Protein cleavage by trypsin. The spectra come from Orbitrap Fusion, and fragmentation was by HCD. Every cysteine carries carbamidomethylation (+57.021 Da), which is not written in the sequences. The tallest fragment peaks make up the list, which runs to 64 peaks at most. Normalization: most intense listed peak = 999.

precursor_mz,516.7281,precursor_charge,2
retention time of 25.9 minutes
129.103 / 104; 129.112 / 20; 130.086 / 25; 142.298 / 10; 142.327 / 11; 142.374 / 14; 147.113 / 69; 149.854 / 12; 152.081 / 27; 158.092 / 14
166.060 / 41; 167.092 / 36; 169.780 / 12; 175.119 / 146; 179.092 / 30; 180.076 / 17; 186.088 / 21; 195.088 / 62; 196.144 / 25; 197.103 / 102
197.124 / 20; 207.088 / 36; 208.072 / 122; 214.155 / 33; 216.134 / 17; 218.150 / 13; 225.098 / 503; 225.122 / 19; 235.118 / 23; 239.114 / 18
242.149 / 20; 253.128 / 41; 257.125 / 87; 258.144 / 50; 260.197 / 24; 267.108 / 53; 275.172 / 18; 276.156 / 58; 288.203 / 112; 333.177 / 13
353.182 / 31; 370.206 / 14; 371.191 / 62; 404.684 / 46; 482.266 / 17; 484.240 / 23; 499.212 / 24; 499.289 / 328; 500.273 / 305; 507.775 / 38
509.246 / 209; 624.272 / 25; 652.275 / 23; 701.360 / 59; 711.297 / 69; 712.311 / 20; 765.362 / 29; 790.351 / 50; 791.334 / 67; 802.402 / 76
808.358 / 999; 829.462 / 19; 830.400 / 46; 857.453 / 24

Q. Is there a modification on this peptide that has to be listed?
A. No, none to report.

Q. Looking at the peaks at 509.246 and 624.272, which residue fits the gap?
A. Delta = 115.026; match: aspartate (D) (residue mass 115.027).

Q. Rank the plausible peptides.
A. {"SHPSDGYNR": "secure, 99%"}

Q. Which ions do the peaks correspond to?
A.
m/z 808.358: y7
m/z 225.098: b2
m/z 509.246: y4
m/z 175.119: y1
m/z 197.103: a2
m/z 791.334: y7-NH3
m/z 790.351: y7-H2O
m/z 404.684: y7²⁺
m/z 207.088: b2-H2O
m/z 624.272: y5
m/z 235.118: HP internal
m/z 129.112: immonium R
m/z 158.092: y1-NH3

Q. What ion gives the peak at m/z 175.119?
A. For m/z 175.119, the assignment is y1: the last residue (R), charge 1+.

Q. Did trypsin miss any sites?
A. No, none.

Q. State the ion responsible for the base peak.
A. The peak at m/z 808.358 belongs to y7, i.e. the last 7 residues (PSDGYNR), charge 1+.

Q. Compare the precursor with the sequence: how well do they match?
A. The error is -0.4 ppm relative to the theoretical m/z of 516.7283.